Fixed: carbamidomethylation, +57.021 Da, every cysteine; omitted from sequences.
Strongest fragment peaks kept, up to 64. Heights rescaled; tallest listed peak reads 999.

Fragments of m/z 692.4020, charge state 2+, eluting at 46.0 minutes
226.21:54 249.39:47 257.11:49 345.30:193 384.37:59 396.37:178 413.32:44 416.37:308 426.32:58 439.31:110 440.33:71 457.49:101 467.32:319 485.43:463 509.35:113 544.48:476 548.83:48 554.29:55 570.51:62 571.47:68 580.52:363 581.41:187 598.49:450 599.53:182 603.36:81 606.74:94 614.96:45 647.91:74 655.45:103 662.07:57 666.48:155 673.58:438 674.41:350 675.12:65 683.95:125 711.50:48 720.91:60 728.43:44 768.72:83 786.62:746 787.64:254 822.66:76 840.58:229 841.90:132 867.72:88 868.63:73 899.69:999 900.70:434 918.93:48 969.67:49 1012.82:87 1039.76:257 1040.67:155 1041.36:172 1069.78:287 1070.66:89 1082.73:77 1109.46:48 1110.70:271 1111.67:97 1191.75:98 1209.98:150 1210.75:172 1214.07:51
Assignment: ATAAGIIIEQAAVR
Probability correct: 0.99
PTMs: none
Calculated monoisotopic mass: 1382.7882 Da
Precursor error: +0.9 ppm
Explained intensity: 72%
Cleavages seen: 11 of 13
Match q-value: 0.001
Source protein: Leucine-binding protein domain-containing protein (ACA1_279470, L8H749)
Taxon: Acanthamoeba castellanii
Measured neutral mass: 1382.789 Da
Peptide ends: one end was not made by the enzyme
Stretches of unproven order: A1-T2
Assignments: 345.30: y3, 416.37: y4, 544.48: y5, 673.58: y6, 786.62: y7, 899.69: y8, 1012.82: y9, 1069.78: y10, 606.74: y12²⁺, 485.43: b6, 598.49: b7, 711.50: b8, 840.58: b9, 1039.76: b11, 1110.70: b12, 1209.98: b13, 655.45: y6-H2O, 226.21: b3-H2O, 467.32: b6-H2O, 580.52: b7-H2O, 822.66: b9-H2O, 1191.75: b13-H2O, 457.49: a6, 570.51: a7, 1082.73: a12, 599.53: b7 13C, 787.64: y7 13C, 900.70: y8 13C, 1040.67: b11 13C, 1070.66: y10 13C, 1111.67: b12 13C

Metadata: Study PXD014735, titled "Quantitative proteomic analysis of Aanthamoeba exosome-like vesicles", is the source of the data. Material from Acanthamoeba castellanii was analysed. The digestion used trypsin. How were the spectra acquired? On LTQ Orbitrap, using CID. Low-resolution MS/MS; allow 0.5 m/z on fragment masses.